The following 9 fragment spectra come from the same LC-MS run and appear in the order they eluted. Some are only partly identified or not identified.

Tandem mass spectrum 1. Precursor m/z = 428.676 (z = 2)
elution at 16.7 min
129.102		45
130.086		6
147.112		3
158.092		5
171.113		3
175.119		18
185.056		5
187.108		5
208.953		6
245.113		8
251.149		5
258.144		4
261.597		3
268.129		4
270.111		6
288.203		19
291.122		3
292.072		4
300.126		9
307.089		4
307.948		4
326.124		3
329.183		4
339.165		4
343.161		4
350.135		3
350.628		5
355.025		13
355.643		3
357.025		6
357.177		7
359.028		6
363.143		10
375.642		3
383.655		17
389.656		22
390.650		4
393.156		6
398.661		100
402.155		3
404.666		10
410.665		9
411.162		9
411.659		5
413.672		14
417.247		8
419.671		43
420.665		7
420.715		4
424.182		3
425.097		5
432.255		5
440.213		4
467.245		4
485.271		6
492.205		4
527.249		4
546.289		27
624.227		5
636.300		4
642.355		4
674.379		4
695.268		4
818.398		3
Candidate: AGEEGSIR with a calcium ion in place of two protons (+37.947 Da) (unlocalised) (0.45)
Ions assigned:
158.09  y1-NH3
175.12  y1
288.20  y2
355.64  y6-H2O++
393.16  y7++
419.67  precursor-H2O++
425.10  b4
432.26  y4

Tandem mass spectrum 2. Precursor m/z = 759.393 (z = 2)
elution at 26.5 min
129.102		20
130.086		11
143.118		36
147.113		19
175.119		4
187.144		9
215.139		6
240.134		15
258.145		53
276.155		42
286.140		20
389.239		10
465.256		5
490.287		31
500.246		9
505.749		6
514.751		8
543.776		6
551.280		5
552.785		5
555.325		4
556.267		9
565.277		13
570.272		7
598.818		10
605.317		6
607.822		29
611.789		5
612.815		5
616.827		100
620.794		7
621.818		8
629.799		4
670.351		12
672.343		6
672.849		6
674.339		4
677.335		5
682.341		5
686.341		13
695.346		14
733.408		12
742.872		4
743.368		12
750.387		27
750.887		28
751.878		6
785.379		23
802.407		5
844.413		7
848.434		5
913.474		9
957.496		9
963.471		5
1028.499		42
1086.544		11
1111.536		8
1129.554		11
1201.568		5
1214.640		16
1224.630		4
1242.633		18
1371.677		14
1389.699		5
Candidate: (+57.02)-LDLRDDKDTIEK (0.90)
Ions assigned:
129.10  y1-H2O
130.09  y1-NH3
143.12  a1
147.11  y1
187.14  int(TI-CO)
215.14  int(TI)
258.15  a2
276.16  y2
286.14  b2
389.24  y3
490.29  y4
500.25  int(DLRD)
505.75  b8-H2O++
514.75  b8++
551.28  y9-H2O++
555.33  b4
556.27  b9-H2O++
565.28  b9++
605.32  y5
607.82  y10-H2O++
612.82  b10-H2O++
616.83  y10++
621.82  b10++
670.35  b5
674.34  y11++
677.34  b11-H2O++
686.34  b11++
733.41  y6
750.39  precursor-H2O++
750.89  precursor-NH3++
785.38  b6
848.43  y7
913.47  b7
963.47  y8
1028.50  b8
1111.54  b9-H2O
1129.55  b9
1214.64  y10-H2O
1224.63  b10-H2O
1242.63  b10
1371.68  b11

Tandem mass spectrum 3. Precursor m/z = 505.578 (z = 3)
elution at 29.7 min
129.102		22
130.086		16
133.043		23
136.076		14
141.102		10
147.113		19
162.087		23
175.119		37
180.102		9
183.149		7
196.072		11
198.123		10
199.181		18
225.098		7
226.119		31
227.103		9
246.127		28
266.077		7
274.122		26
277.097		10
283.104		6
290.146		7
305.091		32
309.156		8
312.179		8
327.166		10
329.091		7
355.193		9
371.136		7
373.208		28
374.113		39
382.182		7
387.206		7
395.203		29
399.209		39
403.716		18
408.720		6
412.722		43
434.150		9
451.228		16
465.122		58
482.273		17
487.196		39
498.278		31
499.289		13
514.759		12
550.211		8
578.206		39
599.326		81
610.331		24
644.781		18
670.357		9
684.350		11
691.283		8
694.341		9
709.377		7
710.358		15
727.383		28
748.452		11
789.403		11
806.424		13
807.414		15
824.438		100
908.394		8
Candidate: (+57.02)-SC(+57.02)C(+57.02)LIPQTVSHR (0.90)
Ions assigned:
133.04  imm C(cam)
175.12  y1
198.12  int(PQ-CO)
225.10  int(SH)
226.12  int(PQ)
246.13  int(C(+57.02)L-CO)
274.12  int(C(+57.02)L)
277.10  a2
305.09  b2
309.16  int(PQT-H2O)
312.18  y2
327.17  int(PQT)
355.19  y6-H2O++
382.18  y3-NH3
387.21  int(C(+57.02)LI)
399.21  y3
403.72  y7-H2O++
412.72  y7++
434.15  int(C(+57.02)C(+57.02)L)
465.12  b3
498.28  y4
550.21  a4
578.21  b4
599.33  y5
691.28  b5
709.38  y6-H2O
710.36  y6-NH3
727.38  y6
806.42  y7-H2O
807.41  y7-NH3
824.44  y7

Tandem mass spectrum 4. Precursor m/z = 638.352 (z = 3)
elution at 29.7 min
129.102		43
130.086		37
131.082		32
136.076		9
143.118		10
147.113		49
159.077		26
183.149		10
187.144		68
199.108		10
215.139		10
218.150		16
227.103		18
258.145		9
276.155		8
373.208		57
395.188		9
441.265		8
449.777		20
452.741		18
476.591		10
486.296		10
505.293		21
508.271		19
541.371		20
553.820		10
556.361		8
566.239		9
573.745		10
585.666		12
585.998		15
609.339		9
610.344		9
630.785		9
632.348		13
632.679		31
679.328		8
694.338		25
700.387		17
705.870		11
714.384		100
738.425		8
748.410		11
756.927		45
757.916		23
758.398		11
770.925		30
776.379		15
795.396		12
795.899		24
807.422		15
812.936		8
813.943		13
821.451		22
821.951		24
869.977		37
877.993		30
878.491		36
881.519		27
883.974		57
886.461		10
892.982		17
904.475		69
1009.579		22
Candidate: SALKRPVEQPLGEIPEK plus a sodium ion in place of a proton (+21.982 Da), site not determined (0.90)
Ions assigned:
129.10  y1-H2O
130.09  y1-NH3
131.08  a2
147.11  y1
159.08  b2
199.11  int(PE-CO)
227.10  int(PE)
258.15  y2-H2O
276.16  y2
373.21  y3
441.27  b8++
452.74  y8++
486.30  y4
505.29  b9++
553.82  b10++
556.36  b5
585.67  y15+++
586.00  y15+++ isotope
609.34  y16+++
632.35  precursor-H2O+++
632.68  precursor-NH3+++
694.34  y6
705.87  b13-NH3++
714.38  b13++
770.93  b14++
807.42  y7
812.94  y14-NH3++
821.45  y14++
821.95  y14++ isotope
877.99  y15++
878.49  y15++ isotope
881.52  b8
883.97  b16++
886.46  y8-H2O
904.48  y8
1009.58  b9

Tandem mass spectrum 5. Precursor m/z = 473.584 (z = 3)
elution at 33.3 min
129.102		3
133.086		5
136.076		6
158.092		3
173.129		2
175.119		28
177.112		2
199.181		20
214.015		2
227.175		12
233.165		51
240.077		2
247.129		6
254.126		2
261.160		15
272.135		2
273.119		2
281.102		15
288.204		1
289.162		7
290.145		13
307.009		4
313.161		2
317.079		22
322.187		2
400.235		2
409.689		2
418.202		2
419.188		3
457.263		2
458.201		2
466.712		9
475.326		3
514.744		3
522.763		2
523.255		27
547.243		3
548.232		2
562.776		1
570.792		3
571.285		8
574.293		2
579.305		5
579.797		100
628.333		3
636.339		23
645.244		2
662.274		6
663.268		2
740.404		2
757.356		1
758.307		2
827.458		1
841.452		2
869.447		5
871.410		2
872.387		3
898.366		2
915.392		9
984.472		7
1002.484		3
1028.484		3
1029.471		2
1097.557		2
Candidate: FLLINRNEEN(+0.98)R (0.95)
Ions assigned:
158.09  y1-NH3
175.12  y1
199.18  int(LL-CO)
227.18  int(LL)
233.17  a2
261.16  b2
272.14  y2-H2O
273.12  y2-NH3
290.15  y2
409.69  y6++
419.19  y3
458.20  y7-NH3++
466.71  y7++
514.74  y8-NH3++
523.26  y8++
548.23  y4
570.79  y9-H2O++
571.29  y9-NH3++
579.80  y9++
636.34  y10++
645.24  y5-NH3
662.27  y5
915.39  y7-NH3
1028.48  y8-NH3

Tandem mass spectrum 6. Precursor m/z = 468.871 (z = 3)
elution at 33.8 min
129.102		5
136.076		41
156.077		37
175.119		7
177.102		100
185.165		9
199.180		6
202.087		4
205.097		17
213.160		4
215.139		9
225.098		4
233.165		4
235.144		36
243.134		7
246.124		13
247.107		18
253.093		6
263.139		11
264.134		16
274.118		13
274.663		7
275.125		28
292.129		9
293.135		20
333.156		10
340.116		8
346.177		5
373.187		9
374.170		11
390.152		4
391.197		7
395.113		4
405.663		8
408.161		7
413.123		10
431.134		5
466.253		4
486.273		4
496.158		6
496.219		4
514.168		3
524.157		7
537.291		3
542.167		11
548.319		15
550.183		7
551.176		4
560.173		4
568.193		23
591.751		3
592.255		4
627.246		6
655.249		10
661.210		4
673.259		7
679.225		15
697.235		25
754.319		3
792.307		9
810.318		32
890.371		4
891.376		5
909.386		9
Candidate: GFQYVLEC(+57.02)DHH (0.99)
Ions assigned:
136.08  imm Y
156.08  y1
177.10  a2
185.17  int(VL-CO)
205.10  b2
213.16  int(VL)
215.14  int(LE-CO)
225.10  int(DH-CO)
235.14  int(YV-CO)
243.13  int(LE)
253.09  int(DH)
263.14  int(YV)
264.13  int(QY-CO)
275.13  y2-H2O
292.13  int(QY)
293.14  y2
333.16  b3
340.12  y5-H2O++
390.15  y3-H2O
391.20  int(QYV)
405.66  y6++
408.16  y3
413.12  int(C(+57.02)DH)
496.22  b4
542.17  int(EC(+57.02)DH)
550.18  y4-H2O
568.19  y4
591.75  y9-H2O++
592.26  y9-H2O++ isotope
679.23  y5-H2O
697.24  y5
792.31  y6-H2O
810.32  y6
891.38  y7-H2O
909.39  y7

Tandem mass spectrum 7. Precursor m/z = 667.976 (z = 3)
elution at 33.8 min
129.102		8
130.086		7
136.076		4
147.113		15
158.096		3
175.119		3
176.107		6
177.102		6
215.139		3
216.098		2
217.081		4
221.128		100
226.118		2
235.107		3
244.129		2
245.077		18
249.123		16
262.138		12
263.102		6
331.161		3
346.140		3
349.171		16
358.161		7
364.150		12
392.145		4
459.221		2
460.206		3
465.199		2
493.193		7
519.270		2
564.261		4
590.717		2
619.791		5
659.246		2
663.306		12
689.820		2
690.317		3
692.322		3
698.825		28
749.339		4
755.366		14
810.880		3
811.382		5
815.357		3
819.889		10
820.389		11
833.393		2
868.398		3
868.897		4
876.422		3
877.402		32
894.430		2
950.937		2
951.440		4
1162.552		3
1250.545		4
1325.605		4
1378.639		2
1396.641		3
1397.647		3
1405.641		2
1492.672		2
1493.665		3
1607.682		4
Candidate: TFDEIASGFRQ(+0.98)GGASQSDK (0.90)
Ions assigned:
129.10  y1-H2O
130.09  y1-NH3
147.11  y1
216.10  int(SQ)
217.08  int(DE-CO)
221.13  a2
235.11  int(FD-CO)
244.13  y2-H2O
245.08  int(DE)
249.12  b2
262.14  y2
263.10  int(FD)
331.16  y3-H2O
346.14  b3-H2O
349.17  y3
358.16  int(DEI)
364.15  b3
392.15  int(FDE)
459.22  y4-H2O
460.21  y4-NH3
465.20  a4
493.19  b4
564.26  y5
619.79  y12++
663.31  y13++
689.82  y14-H2O++
690.32  y14-NH3++
692.32  y7
698.83  y14++
749.34  y8
755.37  y15++
810.88  y16-H2O++
811.38  y16-NH3++
819.89  y16++
820.39  y16++ isotope
868.40  y17-H2O++
868.90  y17-NH3++
877.40  y17++
950.94  y18++
951.44  y18++ isotope
1325.61  y13
1378.64  y14-H2O
1396.64  y14
1397.65  y14 isotope

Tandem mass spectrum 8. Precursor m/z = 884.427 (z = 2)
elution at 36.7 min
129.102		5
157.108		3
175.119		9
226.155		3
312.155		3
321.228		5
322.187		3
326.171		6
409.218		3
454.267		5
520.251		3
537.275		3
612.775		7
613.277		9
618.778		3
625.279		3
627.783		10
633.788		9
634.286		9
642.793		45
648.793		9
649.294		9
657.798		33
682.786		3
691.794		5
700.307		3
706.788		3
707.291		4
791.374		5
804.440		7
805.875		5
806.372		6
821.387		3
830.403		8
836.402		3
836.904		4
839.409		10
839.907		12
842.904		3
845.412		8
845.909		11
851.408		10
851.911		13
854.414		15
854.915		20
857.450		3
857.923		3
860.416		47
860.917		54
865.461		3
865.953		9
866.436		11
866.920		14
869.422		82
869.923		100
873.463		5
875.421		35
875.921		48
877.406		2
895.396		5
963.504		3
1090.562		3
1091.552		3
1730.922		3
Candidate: unknown

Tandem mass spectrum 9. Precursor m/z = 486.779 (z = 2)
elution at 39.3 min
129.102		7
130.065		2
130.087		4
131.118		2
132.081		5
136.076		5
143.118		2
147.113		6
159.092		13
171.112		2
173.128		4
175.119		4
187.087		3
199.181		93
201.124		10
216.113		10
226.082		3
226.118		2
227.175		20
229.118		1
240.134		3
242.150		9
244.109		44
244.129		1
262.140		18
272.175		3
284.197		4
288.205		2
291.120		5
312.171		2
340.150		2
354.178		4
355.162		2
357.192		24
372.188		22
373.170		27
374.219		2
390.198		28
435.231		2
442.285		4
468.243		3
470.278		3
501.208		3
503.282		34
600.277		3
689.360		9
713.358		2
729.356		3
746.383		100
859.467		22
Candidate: LLGWIQN(+0.98)K (0.99)
Ions assigned:
129.10  y1-H2O
130.09  y1-NH3
143.12  int(LG-CO)
147.11  y1
159.09  imm W
171.11  int(LG)
199.18  a2
216.11  int(GW-CO)
227.18  b2
242.15  int(IQ)
244.11  int(GW)
244.13  y2-H2O
262.14  y2
284.20  b3
357.19  int(LGW)
372.19  y3-H2O
373.17  y3-NH3
390.20  y3
470.28  b4
503.28  y4
689.36  y5
729.36  y6-NH3
746.38  y6
859.47  y7

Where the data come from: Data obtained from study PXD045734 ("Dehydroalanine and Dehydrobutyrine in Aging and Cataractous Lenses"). Sample organism: Homo sapiens. Sample conditions: material: lens fiber cells; extract: urea-insoluble fraction. Protease: trypsin. Instrument: Q Exactive; fragmentation: HCD.